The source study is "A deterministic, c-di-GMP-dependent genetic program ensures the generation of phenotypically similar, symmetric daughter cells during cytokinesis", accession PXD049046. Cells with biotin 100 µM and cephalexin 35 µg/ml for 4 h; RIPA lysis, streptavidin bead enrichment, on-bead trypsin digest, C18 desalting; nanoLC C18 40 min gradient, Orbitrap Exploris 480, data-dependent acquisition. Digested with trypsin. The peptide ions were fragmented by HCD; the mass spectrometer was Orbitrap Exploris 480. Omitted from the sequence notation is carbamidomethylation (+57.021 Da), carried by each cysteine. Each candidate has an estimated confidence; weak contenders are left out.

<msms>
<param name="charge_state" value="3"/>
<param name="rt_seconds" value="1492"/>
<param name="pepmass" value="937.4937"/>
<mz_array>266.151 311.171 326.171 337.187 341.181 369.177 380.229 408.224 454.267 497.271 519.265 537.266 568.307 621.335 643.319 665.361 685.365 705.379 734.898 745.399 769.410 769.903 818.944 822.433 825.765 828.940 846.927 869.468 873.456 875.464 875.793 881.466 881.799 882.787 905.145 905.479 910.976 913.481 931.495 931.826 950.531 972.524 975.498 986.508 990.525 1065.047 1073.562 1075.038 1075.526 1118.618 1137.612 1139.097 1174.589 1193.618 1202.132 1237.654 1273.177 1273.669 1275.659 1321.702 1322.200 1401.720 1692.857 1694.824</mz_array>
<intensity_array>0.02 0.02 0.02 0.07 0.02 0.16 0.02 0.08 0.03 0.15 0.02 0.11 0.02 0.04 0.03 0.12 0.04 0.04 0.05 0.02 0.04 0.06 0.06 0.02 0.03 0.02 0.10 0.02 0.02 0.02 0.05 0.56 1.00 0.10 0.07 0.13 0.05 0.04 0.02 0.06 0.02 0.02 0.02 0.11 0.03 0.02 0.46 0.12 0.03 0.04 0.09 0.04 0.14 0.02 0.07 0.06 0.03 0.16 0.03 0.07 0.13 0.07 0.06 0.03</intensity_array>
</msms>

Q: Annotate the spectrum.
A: b3 (266.15); internal-APAA (311.17); internal-PVE (326.17); b4 (337.19); internal-PAAE (369.18); a5 (380.23); b5 (408.22); internal-EKPV (454.27); internal-PAAEK (497.27); internal-PGHQV (519.27); b6 (537.27); y5 (643.32); b7 (665.36); b14++ (705.38); b15++ (769.41); b16++ (818.94); y15++ (846.93); b17++ (869.47); y24+++ (881.47); y24+++ isotope (881.80); y25+++ (905.15); y25+++ isotope (905.48); y16++ (910.98); precursor-H2O+++ (931.50); precursor-NH3+++ (931.83); b10-H2O (972.52); y17++ (975.50); y8 (986.51); b10 (990.53); y19-NH3++ (1065.05); b11 (1118.62); y20++ (1137.61); y10 (1174.59); y21-NH3++ (1193.62); y21++ (1202.13); y22++ (1237.65); y23++ (1273.18); y11 (1273.67); y24++ (1321.70); y24++ isotope (1322.20); y12 (1401.72); y15 (1692.86)

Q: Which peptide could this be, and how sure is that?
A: PAPAAEKPVEKPGHQVTSPFVGTFYR 99%